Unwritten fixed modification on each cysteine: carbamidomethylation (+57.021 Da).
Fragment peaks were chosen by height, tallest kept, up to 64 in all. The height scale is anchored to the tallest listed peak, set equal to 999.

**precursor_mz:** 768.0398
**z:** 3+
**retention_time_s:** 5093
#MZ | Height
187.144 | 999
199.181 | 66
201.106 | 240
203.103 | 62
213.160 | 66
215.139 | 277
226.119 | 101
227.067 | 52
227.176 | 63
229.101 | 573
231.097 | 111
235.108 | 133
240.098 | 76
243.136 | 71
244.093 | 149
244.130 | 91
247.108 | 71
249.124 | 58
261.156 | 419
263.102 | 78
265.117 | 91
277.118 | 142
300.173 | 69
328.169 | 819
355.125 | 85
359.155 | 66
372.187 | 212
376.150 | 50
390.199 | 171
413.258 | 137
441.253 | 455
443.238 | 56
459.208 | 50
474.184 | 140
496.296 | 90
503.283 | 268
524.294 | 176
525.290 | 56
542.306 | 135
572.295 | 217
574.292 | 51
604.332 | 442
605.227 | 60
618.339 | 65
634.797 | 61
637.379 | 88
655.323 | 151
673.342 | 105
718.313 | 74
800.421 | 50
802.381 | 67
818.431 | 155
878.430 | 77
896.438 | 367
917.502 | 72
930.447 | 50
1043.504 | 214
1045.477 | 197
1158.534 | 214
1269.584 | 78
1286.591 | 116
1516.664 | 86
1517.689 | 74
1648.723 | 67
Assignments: 261.156 y_2 +NK, 390.199 y_3 +E, 503.283 y_4 +L, 604.332 y_5 +T, 896.438 y_7 +EY, 1043.504 y_8 +F, 1158.534 y_9 +D, 1286.591 y_10 +Q, 930.447 y_15^2+, 215.139 b_2 +TL, 443.238 b_4 +PM, 542.306 b_5 +V, 244.130 y_2-17, 372.187 y_3-18, 878.430 y_7-18, 634.797 y_10-18^2+, 524.294 b_5-18, 637.379 b_6-18, 187.144 a_2, 201.106 internal PM-28, 203.103 internal TE-28, 213.160 internal VL, 229.101 internal PM, 231.097 internal TE, 235.108 internal DF-28, 243.136 internal LE, 244.093 internal QD, 247.108 internal YT-18, 249.124 internal FE-28, 263.102 internal DF, 265.117 internal YT, 277.118 internal FE, 328.169 internal PMV, 359.155 internal TEQ, 441.253 internal LPMV, 474.184 internal TEQD, 572.295 internal PMVLM, 673.342 internal PMVLMT
Matches:
  TLPMVLMTEQDFEYTLENK (confidence 99%)
Modified residues: none
Monoisotopic mass: 2301.0909 Da
Precursor error: +2.9 ppm
Share of listed intensity explained: 79%
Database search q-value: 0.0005
Measured neutral mass: 2301.098 Da
Peptide ends: one end was not made by the enzyme
Order not fixed by the main ion series: T1-L2, P3-M4, L6-E9, E13-Y14, N18-K19

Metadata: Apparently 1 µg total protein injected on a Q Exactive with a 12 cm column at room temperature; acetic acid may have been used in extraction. Cleaved with trypsin. Which fragmentation method? HCD.